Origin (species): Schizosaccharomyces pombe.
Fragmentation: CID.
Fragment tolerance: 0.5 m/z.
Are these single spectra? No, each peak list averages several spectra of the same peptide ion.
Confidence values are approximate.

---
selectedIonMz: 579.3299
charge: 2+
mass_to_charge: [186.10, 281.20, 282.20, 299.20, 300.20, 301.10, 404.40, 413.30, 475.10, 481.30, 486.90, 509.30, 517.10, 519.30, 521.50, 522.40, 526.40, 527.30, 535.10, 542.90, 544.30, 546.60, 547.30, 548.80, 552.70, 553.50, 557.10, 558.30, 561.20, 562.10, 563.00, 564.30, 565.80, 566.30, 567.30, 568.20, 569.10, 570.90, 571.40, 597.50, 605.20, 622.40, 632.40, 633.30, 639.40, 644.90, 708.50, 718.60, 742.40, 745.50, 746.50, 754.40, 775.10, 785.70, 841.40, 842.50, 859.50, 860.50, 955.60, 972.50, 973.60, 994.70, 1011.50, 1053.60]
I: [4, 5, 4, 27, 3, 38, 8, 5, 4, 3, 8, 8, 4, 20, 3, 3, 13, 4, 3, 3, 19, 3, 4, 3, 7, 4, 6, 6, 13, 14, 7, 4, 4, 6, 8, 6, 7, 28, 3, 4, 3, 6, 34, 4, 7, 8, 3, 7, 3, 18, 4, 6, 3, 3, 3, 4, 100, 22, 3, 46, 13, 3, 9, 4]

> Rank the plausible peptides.
1. NAINLLDSGLK	very high, 99%

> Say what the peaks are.
b2 186.10; b3-H2O 281.20; b3 299.20; y4 404.40; b4 413.30; y9++ 486.90; b5-NH3 509.30; y5 519.30; y10++ 522.40; b5 526.40; b5 iso1 527.30; b6-NH3 622.40; y6 632.40; y6 iso1 633.30; b6 639.40; y7 745.50; y7 iso1 746.50; b7 754.40; b8 841.40; y8-NH3 842.50; y8 859.50; y8 iso1 860.50; y9-NH3 955.60; y9 972.50; y9 iso1 973.60; b10 1011.50

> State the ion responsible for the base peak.
The ion y8 accounts for m/z 859.50: the last 8 residues (NLLDSGLK), charge 1+.

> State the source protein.
Putative ribosomal recycling factor, mitochondrial (rrf1, O74734), residues 227 to 237.

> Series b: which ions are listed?
b2, b3, b4, b5, b6, b7, b8 and b10.